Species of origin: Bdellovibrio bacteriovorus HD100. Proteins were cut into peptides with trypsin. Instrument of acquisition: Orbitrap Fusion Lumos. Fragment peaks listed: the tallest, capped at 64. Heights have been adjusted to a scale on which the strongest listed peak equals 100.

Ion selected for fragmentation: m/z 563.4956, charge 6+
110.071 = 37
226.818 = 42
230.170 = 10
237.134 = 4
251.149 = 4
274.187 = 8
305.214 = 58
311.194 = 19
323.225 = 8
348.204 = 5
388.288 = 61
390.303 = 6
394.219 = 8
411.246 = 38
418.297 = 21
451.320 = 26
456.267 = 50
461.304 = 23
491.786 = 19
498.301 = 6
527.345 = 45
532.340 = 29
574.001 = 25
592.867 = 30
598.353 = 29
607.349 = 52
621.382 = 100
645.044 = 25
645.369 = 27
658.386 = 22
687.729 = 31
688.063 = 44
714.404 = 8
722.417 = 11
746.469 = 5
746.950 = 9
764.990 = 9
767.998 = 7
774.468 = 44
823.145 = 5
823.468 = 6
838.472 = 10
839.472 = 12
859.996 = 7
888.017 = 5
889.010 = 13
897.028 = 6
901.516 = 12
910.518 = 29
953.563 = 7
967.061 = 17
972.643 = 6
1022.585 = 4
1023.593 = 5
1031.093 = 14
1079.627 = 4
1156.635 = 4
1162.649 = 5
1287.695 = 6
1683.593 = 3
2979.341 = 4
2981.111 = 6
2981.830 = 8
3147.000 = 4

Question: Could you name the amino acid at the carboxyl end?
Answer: R, arginine.

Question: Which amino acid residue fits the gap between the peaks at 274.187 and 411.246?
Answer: For a gap of 137.059, the match is histidine (H), with residue mass 137.059.

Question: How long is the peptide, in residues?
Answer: 23 residues in total.

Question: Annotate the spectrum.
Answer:
621.382,y5
305.214,cleaved tag
607.349,b13(3+)
456.267,b5(2+)
527.345,y6(2+)
774.468,b4
688.063,b15(3+) iso1
411.246,y3
110.071,H immonium
687.729,b15(3+)
592.867,y7(2+)
532.340,b2
910.518,b13(2+)
645.044,b14(3+)
658.386,y8(2+)
418.297,b1
491.786,b6(2+)
311.194,y5(2+)
967.061,b14(2+)
1031.093,b15(2+)
901.516,b13-18(2+)
722.417,y9(2+)
746.950,b10(2+)
274.187,y2
394.219,y3-17
859.996,b12(2+)
498.301,b10(3+)
390.303,a1
348.204,int(PLH)
746.469,a4
251.149,int(LH)
237.134,int(HV)
1022.585,b15-17(2+)

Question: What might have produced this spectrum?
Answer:
  (+304.21)-LNLEHAQILRPETIQMMK(+304.21)PLHVR (prob. 99%)

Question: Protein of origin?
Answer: Predicted metal-dependent hydrolase (Bd3303, Q6MI67), residues 291 to 313.

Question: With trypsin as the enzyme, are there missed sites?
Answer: Zero.